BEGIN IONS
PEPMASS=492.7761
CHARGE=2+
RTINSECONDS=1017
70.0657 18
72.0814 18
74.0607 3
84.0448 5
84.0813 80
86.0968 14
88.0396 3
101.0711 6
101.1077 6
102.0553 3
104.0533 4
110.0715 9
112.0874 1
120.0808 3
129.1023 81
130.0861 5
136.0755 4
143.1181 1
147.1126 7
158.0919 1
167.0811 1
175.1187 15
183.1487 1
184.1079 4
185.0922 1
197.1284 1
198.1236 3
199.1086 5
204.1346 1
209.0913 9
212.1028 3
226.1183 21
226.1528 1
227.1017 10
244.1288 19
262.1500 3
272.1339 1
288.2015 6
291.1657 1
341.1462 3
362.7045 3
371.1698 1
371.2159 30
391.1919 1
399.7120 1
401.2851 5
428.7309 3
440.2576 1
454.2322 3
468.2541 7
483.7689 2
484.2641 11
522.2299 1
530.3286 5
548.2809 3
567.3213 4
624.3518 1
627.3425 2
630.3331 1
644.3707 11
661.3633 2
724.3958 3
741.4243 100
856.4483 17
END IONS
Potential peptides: {"KDPNELLR": "99%"}
Formula: C42H73N13O14
Calculated mass: 983.5400 Da
Precursor mass error: -2.4 ppm
Matched intensity: 68%
Cleavages seen: 7 of 7
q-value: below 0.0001
Taxon: Nezara viridula
Neutral mass: 983.538 Da
Residues the ladder does not order: none
Peak assignments:
70.0657	immonium P
84.0448	immonium E-H2O
84.0813	immonium K-NH3
86.0968	immonium L/I
88.0396	immonium D
101.1077	a1
102.0553	immonium E
112.0874	immonium R-NH3
158.0919	y1-NH3
175.1187	y1
184.1079	internal-PN-CO
212.1028	internal-PN
226.1183	b2-H2O
227.1017	b2-NH3
244.1288	b2
288.2015	y2
341.1462	internal-PNE
362.7045	y6-NH3^2
371.2159	y6^2
401.2851	y3
428.7309	y7^2
454.2322	internal-PNEL
483.7689	p-H2O^2
484.2641	p-NH3^2
530.3286	y4
627.3425	y5-NH3
644.3707	y5
724.3958	y6-NH3
741.4243	y6
856.4483	y7

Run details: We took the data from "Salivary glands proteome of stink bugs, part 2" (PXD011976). The sample was obtained from Nezara viridula. The sample: material: salivary glands; sex and stage: mature female; extract: soluble protein extract, trypsin digest. The protein sample was treated with trypsin for digestion. Instrument | Q Exactive Plus.